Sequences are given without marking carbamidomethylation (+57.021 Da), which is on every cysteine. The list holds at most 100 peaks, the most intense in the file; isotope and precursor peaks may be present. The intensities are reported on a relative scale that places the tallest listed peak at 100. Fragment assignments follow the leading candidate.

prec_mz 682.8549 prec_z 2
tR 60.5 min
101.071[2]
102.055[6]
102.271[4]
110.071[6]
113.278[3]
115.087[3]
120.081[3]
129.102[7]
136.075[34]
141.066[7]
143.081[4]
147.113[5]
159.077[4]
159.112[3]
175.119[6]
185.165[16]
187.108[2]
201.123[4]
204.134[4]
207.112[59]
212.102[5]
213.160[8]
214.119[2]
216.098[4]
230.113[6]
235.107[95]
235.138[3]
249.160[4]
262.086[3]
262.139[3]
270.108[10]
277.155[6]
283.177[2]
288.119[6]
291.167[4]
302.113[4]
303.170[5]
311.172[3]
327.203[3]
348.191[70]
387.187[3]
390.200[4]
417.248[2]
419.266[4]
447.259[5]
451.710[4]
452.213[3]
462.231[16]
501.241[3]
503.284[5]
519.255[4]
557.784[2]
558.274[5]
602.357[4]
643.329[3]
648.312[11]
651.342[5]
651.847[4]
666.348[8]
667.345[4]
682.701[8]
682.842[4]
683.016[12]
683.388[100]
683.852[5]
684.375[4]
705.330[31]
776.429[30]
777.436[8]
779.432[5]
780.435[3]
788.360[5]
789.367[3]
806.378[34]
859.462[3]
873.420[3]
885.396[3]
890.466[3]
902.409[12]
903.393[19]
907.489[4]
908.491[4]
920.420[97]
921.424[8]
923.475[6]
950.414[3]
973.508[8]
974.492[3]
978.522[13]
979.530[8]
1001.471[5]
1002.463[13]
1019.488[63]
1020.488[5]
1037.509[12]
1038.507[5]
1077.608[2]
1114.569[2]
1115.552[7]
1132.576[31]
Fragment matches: 147.113 y1 | 262.139 y2 | 390.200 y3 | 503.284 y4 | 666.348 y5 | 779.432 y6 | 907.489 y7 | 978.522 y8 | 1077.608 y9 | 159.077 b2 | 288.119 b3 | 387.187 b4 | 129.102 y1-H2O | 890.466 y7-NH3 | 141.066 b2-H2O | 270.108 b3-H2O | 101.071 immonium Q | 102.055 immonium E | 136.075 immonium Y | 667.345 y5+i | 780.435 y6+i | 908.491 y7+i | 979.530 y8+i
Assignment: GTEVAQLYIQDK
Assignment confidence: 90%
Molecular formula: C60H97N15O21; Precursor mass error: -2.3 ppm; Order not shown by the fragments: G1-T2
Likely interfering peptide: AYLVNTGWNGSGK [z=2] - 204.134 y2 | 235.107 b2 | 291.167 y3 | 348.191 b3 | 447.259 b4 | 462.231 y5 | 648.312 y6 | 705.330 y7 | 806.378 y8 | 920.420 y9 | 1019.488 y10 | 1132.576 y11

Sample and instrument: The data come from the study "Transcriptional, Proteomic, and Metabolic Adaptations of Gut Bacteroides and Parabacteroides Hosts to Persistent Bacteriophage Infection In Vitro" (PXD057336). The digesting enzyme was trypsin. MS2 spectra: HCD, acquired on Orbitrap Exploris 480.